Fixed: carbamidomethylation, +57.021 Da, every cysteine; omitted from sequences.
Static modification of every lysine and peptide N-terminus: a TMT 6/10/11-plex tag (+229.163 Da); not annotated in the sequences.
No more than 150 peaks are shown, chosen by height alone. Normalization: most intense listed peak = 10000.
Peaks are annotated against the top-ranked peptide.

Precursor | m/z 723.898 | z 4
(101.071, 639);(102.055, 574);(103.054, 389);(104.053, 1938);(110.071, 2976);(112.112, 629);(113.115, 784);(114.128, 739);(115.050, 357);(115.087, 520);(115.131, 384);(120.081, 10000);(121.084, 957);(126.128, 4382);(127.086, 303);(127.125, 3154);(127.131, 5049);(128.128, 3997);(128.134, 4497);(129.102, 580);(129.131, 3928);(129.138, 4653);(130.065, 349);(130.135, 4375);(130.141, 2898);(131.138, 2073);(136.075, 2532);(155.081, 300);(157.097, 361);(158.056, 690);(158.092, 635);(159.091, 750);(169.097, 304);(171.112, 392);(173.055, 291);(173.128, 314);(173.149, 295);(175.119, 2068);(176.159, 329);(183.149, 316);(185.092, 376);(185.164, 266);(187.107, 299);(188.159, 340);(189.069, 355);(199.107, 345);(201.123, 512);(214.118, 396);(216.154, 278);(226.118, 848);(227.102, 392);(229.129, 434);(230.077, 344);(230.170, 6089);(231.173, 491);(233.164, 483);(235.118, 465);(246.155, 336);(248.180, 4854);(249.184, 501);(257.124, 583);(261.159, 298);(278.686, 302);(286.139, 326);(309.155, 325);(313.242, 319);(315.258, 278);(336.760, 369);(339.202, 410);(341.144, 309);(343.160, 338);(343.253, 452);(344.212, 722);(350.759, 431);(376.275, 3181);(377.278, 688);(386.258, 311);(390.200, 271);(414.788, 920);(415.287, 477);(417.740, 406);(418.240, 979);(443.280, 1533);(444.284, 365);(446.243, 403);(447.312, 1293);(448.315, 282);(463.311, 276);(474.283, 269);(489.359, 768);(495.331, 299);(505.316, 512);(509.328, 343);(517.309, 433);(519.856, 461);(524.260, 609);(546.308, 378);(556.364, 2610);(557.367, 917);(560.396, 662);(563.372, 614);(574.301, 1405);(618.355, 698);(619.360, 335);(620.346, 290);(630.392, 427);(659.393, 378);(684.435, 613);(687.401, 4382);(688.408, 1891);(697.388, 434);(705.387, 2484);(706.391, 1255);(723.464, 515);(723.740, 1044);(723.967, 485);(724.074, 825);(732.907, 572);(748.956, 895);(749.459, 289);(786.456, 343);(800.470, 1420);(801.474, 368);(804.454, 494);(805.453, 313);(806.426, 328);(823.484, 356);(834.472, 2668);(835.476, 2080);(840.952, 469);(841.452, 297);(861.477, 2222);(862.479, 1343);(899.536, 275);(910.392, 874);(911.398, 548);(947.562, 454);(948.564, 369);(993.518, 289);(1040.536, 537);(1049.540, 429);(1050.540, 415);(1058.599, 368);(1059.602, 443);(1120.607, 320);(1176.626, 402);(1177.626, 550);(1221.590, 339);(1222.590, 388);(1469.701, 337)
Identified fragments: 120.08: immonium F; 230.17: tag ion; 127.13: reporter ion; 129.14: reporter ion; 128.13: reporter ion; 126.13: reporter ion; 130.14: reporter ion; 128.13: reporter ion; 129.13: reporter ion; 376.28: y1; 127.13: reporter ion; 110.07: immonium H; 130.14: reporter ion; 131.14: reporter ion; 104.05: immonium M; 800.47: b6; 574.30: b4; 121.08: immonium F M+1; 159.09: immonium W; 377.28: y1 M+1; 102.06: immonium E; 1040.54: y6; 505.32: y2; 231.17: tag ion M+1; 446.24: b2; 546.31: a4; 801.47: b6 M+1; 806.43: y4; 620.35: y3; 749.46: internal FFKP; 899.54: b7
Assignment: TDGALLVNGMFFKPHWDEK 90%
Formula: C126[13C]12H209N28[15N]3O34S
Calculated monoisotopic mass: 2891.5613 Da
Explained intensity: 47%
Bond coverage: 9 of 18
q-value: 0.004

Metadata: The biological material was derived from Mus musculus. Recorded for this sample: material: primary lung fibroblasts; tmt channels: control, hypoosmotic, hyperosmotic, low temperature, high temperature (duplicates) mixed in one run. Protein digestion was performed with trypsin. MS/MS on Q Exactive, fragmentation by HCD.